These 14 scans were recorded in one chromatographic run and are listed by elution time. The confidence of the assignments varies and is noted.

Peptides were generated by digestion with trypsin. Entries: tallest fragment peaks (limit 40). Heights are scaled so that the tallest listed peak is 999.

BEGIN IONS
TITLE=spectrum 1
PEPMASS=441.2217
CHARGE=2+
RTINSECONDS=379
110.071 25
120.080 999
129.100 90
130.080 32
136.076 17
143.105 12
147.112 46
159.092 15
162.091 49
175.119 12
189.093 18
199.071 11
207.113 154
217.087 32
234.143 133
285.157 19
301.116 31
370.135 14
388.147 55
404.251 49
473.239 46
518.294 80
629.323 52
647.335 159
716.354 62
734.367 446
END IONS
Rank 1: FSENGISK, probability 0.98
Monoisotopic mass: 880.4290 Da
Share of listed intensity explained: 86%
Cleavages seen: 6 of 7
Assignments: immonium F (120.080) | y(1) (147.112) | a(2) (207.113) | y(2) (234.143) | int NGI (285.157) | int ENG (301.116) | int SENG (388.147) | y(4) (404.251) | y(5) (518.294) | y(6)-H2O (629.323) | y(6) (647.335) | y(7)-H2O (716.354) | y(7) (734.367)

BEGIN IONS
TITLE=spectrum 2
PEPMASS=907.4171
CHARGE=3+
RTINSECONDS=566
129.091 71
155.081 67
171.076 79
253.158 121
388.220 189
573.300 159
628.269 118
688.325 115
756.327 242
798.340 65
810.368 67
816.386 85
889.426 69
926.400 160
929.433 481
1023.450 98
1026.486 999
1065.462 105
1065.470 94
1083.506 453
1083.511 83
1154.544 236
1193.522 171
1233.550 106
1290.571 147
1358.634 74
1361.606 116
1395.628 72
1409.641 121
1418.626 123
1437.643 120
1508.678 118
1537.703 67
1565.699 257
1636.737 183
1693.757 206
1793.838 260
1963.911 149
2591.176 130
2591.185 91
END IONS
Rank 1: unidentified

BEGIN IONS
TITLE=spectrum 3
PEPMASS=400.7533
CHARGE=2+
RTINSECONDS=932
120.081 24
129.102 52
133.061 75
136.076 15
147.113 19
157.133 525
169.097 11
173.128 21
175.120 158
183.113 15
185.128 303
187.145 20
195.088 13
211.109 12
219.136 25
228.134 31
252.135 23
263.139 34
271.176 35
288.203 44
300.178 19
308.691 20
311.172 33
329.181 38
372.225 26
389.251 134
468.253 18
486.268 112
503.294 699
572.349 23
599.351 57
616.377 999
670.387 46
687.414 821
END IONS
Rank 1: LAINTIR, probability 0.95
Monoisotopic mass: 799.4916 Da
Share of listed intensity explained: 91%
Cleavages seen: 6 of 6
Assignments: a(2) (157.133) | y(1) (175.120) | b(2) (185.128) | int IN (228.134) | y(2)-NH3 (271.176) | y(2) (288.203) | y(5)-NH3 2+ (300.178) | y(5) 2+ (308.691) | int INT-H2O (311.172) | int INT (329.181) | y(3)-NH3 (372.225) | y(3) (389.251) | y(4)-NH3 (486.268) | y(4) (503.294) | y(5)-NH3 (599.351) | y(5) (616.377) | y(6)-NH3 (670.387) | y(6) (687.414)

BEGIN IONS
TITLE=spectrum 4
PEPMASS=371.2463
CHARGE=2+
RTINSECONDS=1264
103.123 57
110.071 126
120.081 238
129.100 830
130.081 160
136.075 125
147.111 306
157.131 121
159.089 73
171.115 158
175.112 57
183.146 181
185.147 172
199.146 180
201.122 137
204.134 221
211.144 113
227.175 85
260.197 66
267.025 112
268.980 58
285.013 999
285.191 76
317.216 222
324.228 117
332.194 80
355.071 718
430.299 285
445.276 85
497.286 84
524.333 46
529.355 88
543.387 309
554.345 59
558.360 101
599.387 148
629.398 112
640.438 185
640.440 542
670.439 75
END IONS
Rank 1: TPLLLGK, probability 0.98
Monoisotopic mass: 740.4796 Da
Share of listed intensity explained: 33%
Cleavages seen: 6 of 6
Assignments: y(1)-H2O (129.100) | y(1) (147.111) | a(2) (171.115) | y(2) (204.134) | y(3) (317.216) | int PLL (324.228) | y(4) (430.299) | y(5) (543.387) | y(6) (640.438)

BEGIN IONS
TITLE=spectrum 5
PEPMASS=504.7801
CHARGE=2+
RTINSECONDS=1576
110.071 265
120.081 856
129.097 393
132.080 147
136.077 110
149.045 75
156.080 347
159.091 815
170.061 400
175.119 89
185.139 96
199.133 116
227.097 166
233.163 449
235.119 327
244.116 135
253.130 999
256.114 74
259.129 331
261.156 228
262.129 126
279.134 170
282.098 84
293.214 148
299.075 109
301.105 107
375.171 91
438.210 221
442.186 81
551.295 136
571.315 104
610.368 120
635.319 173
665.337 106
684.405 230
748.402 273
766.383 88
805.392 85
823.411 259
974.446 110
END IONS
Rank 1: FLINM(+15.99)INK, probability 0.35
Assignments: immonium F (120.081) | a(2) (233.163) | b(2) (261.156) | int INM(+15.99) (375.171) | b(5) (635.319) | y(6)-CH4SO (684.405) | b(6) (748.402)

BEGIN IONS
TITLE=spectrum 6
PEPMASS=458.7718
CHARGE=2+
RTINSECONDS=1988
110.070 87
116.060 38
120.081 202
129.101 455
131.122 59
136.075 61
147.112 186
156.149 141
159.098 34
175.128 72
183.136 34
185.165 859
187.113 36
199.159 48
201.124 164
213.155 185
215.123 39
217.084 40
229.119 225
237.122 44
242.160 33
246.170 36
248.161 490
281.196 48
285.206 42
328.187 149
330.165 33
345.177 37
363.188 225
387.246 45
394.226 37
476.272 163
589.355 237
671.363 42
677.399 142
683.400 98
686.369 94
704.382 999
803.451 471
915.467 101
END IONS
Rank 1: IDVLLSEK, probability 0.95
Monoisotopic mass: 915.5277 Da
Share of listed intensity explained: 36%
Cleavages seen: 6 of 7
Assignments: y(1)-H2O (129.101) | y(1) (147.112) | a(2) (201.124) | b(2) (229.119) | b(3) (328.187) | int LSE (330.165) | y(3)-H2O (345.177) | y(3) (363.188) | y(4) (476.272) | y(5) (589.355) | y(7) (803.451)

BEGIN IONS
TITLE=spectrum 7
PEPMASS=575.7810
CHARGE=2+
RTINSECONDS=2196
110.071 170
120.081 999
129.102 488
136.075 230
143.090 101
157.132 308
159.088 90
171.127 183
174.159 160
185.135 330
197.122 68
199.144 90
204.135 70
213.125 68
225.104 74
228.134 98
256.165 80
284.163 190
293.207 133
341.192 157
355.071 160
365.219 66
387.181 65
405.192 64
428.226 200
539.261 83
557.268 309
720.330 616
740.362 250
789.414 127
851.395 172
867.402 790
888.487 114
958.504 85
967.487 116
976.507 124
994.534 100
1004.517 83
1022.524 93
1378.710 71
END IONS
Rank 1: no confident match

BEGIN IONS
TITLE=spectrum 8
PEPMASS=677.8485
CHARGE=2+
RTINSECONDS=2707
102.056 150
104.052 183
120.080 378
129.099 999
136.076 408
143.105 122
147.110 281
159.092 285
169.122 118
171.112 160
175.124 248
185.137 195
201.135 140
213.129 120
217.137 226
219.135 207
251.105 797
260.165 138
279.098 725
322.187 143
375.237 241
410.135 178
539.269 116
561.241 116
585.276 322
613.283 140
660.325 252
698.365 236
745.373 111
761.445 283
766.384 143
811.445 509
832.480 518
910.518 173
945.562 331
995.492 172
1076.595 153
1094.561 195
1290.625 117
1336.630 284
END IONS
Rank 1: DYMLASESVVLK, probability 0.85
Monoisotopic mass: 1353.6850 Da
Share of listed intensity explained: 38%
Cleavages seen: 5 of 11
Assignments: immonium E (102.056) | immonium M (104.052) | immonium Y (136.076) | y(1) (147.110) | a(2) (251.105) | b(2) (279.098) | b(3) (410.135) | y(7) (761.445) | y(8) (832.480) | y(9) (945.562) | y(10) (1076.595)

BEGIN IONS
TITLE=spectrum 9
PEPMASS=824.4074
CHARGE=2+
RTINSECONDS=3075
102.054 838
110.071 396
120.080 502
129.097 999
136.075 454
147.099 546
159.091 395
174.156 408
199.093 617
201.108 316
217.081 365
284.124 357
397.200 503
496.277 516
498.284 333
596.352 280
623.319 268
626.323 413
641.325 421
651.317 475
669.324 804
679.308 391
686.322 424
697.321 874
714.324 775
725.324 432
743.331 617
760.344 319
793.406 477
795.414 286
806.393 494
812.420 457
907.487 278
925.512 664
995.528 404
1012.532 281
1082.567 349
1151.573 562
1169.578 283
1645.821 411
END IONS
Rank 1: not identified

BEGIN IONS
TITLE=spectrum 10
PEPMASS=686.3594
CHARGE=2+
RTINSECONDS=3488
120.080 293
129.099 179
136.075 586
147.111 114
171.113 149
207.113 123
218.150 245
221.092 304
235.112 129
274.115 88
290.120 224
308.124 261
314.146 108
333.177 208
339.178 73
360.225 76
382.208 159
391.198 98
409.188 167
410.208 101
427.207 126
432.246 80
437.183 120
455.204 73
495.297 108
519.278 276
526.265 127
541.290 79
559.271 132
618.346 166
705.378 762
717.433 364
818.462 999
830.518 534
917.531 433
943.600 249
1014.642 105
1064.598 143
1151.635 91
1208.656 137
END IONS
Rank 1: no confident match

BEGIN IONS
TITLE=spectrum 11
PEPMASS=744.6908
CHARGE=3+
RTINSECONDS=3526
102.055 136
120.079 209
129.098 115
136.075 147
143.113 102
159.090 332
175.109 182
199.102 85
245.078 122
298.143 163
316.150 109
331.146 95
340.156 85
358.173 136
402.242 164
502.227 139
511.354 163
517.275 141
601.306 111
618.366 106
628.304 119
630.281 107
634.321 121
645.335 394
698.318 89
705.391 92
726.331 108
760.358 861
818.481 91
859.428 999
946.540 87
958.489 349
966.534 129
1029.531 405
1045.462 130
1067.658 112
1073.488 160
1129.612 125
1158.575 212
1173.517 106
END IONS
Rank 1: DSLWQSENLEAVVDQDVQR at M+1, probability 0.90
Monoisotopic mass: 2230.0502 Da
Share of listed intensity explained: 63%
Cleavages seen: 11 of 18
Assignments: immonium E (102.055) | immonium W (159.090) | b(3)-H2O (298.143) | b(3) (316.150) | y(3) (402.242) | b(4) (502.227) | y(4) (517.275) | y(5)-NH3 (628.304) | b(5) (630.281) | y(5) (645.335) | y(6) (760.358) | y(7) (859.428) | y(8) (958.489) | y(9) (1029.531) | b(9) (1073.488) | y(10) (1158.575)

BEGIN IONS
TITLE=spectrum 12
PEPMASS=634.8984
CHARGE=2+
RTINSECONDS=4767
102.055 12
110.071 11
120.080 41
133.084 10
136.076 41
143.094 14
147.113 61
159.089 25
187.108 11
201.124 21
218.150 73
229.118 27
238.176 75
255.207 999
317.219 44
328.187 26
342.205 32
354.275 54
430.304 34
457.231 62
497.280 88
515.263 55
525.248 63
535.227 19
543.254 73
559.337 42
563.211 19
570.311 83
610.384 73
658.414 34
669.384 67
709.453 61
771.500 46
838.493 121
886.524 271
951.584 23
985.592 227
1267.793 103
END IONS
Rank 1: not identified

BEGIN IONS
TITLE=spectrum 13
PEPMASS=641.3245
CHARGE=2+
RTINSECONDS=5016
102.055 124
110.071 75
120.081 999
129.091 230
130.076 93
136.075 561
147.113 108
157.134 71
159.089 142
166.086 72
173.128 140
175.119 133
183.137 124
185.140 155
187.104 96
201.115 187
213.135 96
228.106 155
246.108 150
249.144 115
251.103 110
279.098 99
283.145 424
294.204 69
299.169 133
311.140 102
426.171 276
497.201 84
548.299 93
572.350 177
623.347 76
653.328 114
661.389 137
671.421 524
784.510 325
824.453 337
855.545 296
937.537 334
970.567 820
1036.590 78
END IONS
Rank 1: unidentified

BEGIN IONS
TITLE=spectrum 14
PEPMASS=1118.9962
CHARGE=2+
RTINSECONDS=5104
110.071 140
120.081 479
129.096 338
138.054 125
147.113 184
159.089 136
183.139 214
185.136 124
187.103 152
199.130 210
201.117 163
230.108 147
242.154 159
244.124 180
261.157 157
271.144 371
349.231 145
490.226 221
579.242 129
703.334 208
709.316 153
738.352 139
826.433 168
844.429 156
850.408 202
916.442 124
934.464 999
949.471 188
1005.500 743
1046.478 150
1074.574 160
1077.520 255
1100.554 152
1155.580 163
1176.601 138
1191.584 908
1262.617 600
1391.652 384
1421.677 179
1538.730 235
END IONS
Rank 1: GTDYDFFEAWAPVFESEAR, probability 0.90
Monoisotopic mass: 2235.9749 Da
Share of listed intensity explained: 43%
Cleavages seen: 6 of 18
Assignments: immonium F (120.081) | y(8) (934.464) | y(9) (1005.500) | y(10) (1191.584) | y(11) (1262.617) | y(12) (1391.652) | y(13) (1538.730)